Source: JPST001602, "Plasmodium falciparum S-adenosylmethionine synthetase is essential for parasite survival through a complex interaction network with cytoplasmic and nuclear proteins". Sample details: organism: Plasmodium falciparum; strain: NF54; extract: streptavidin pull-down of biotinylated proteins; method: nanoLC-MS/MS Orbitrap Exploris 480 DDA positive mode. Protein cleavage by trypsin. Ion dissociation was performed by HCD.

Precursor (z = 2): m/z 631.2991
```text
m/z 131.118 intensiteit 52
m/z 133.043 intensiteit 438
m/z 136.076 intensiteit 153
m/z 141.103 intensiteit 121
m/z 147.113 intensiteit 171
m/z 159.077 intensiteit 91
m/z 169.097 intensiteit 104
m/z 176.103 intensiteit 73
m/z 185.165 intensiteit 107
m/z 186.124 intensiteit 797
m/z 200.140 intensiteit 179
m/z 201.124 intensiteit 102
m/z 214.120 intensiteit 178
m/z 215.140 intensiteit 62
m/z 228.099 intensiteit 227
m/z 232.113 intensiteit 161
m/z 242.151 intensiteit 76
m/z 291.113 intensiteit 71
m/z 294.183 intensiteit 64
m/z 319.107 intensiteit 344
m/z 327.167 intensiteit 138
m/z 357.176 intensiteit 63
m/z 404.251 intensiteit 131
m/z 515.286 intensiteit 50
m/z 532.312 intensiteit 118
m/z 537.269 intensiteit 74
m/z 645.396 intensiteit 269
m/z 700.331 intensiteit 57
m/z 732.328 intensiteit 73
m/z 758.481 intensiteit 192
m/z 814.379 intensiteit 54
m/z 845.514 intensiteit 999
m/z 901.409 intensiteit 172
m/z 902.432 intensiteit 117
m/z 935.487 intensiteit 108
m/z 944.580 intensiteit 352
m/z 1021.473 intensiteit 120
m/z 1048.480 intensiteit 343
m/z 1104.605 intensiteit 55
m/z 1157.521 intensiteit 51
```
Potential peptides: {"NVFSNYNEFK": "99%"}
Modifications: none; Precursor error: +4.9 ppm; Explained intensity: 29%; Bonds covered: 7 of 9; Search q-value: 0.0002; Observed mass: 1260.584 Da; Order not shown by the fragments: N1-V2, N7-E8
Interpreted peaks:
ion	m/z
y1	147.113
y2	294.183
y4	537.269
y5	700.331
y6	814.379
y7	901.409
y8	1048.480
b2	214.120
a2	186.124
Y immonium	136.076
Probably mixed in: TGC[+57.0215]VSIIQSGLK/2 at m/z 631.85, with b2 159.077, b3 319.107, y4 404.251, y5 532.312, y6 645.396, y7 758.481, y8 845.514, y9 944.580